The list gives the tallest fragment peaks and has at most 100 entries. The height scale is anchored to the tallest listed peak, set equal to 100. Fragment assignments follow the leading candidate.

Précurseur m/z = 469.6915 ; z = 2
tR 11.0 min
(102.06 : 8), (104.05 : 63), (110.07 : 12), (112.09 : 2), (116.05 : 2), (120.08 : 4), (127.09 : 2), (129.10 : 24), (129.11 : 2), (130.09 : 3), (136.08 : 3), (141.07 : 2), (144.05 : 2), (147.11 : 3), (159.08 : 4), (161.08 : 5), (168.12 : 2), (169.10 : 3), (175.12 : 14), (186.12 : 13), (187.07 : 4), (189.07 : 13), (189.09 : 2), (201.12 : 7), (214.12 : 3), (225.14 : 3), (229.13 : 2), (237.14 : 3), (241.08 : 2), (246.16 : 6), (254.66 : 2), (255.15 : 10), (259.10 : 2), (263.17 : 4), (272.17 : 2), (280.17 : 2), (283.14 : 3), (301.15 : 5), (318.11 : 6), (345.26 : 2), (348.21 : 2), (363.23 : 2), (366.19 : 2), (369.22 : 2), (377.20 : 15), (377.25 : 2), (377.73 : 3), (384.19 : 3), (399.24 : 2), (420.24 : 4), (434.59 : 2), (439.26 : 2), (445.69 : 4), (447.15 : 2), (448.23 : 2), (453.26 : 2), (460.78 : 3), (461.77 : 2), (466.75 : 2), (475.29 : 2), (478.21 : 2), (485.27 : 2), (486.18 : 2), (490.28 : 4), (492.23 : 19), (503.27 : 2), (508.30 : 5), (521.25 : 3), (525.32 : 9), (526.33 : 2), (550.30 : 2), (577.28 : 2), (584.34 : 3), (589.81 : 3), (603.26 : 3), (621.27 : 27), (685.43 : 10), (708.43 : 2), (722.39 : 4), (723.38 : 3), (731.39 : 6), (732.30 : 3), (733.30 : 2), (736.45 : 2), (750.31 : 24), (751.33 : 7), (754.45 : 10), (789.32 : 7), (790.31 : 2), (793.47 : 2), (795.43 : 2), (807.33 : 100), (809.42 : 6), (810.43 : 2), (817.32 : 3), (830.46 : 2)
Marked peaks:
102.06  imm(E)
104.05  imm(M)
112.09  imm(R-NH3)
129.11  imm(R)
159.08  internal GE-CO
161.08  a2
175.12  y1
187.07  internal GE
189.07  b2
241.08  internal EE-H2O
246.16  y2
259.10  internal EE
318.11  b3
377.20  y3
447.15  b4
492.23  y4
603.26  y5-H2O
621.27  y5
732.30  y6-H2O
750.31  y6
789.32  y7-H2O
790.31  y7-NH3
807.33  y7
Peptide call: MGEEDMAR, almost certain, 99%
Calculated monoisotopic mass: 937.3634 Da
Precursor error: +5.4 ppm
Explained intensity: 55%
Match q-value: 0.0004
Measured neutral mass: 937.368 Da
Specificity: one end was not made by the enzyme
Order not shown by the fragments: none

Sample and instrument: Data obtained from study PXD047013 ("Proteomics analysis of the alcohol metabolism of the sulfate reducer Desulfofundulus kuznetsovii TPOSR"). The analysed material came from Desulfofundulus sp. TPOSR. Sample details: strain: TPOSR (DSM 110707); genome: GCF_011393055.1; material: cells; time: mid-exponential phase. Cleavage enzyme: trypsin. Mass spectrometer Orbitrap Exploris 480, fragmentation HCD.